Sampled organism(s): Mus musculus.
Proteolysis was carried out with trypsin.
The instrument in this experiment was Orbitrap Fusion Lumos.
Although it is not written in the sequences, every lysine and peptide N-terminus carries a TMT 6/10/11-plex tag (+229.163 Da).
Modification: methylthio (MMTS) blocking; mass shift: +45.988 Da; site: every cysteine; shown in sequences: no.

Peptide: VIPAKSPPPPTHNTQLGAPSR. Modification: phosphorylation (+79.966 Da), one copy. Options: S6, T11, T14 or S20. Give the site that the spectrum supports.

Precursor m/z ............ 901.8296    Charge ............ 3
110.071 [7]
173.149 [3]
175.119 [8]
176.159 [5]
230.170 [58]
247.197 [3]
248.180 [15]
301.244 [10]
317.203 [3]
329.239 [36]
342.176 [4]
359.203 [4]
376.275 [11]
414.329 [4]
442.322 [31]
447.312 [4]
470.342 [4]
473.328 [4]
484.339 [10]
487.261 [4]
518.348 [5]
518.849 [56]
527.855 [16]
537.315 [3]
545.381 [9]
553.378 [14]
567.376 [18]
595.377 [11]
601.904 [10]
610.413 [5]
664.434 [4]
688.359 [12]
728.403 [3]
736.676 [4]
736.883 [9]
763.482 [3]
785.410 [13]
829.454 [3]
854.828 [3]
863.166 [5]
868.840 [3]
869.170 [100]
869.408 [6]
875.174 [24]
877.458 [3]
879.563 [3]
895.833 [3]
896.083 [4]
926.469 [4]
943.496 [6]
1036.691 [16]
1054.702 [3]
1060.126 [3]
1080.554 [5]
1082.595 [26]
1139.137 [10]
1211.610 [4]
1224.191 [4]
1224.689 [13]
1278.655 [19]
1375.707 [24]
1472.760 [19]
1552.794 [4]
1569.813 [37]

Modification at S6 explains y12 at 1278.655, y13 at 1375.707 and y15 at 1569.813; modification at T11 does not. Ion evidence (y12 at 1278.655, y13 at 1375.707 and y15 at 1569.813) fits S6, not T14. On the basis of y12 at 1278.655, y13 at 1375.707 and y15 at 1569.813, the site that fits is S6, not S20. So it is S6: VIPAKS(ph)PPPPTHNTQLGAPSR.

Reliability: 99%
Fragment assignments: {"imm(H)": 110.071, "y1": 175.119, "whole tag": 230.170, "a1": 301.244, "b1": 329.239, "y3-NH3": 342.176, "y3": 359.203, "a2": 414.329, "b2": 442.322, "b5^2+": 484.339, "y5": 487.261, "b6-H3PO4^2+": 518.849, "b7-H3PO4^2+": 567.376, "b4": 610.413, "b9-H3PO4^2+": 664.434, "y13^2+": 688.359, "y7": 728.403, "y14^2+": 736.883, "b11-H3PO4^2+": 763.482, "y15^2+": 785.410, "y8": 829.454, "precursor-H3PO4^3+": 869.170, "precursor-H2O^3+": 895.833, "y9-NH3": 926.469, "y9": 943.496, "b6-H3PO4": 1036.691, "b16-H3PO4^2+": 1060.126, "y10": 1080.554, "y19-H3PO4^2+": 1082.595, "y20-H3PO4^2+": 1139.137, "y12": 1278.655, "y13": 1375.707, "y14": 1472.760, "y15-NH3": 1552.794, "y15": 1569.813}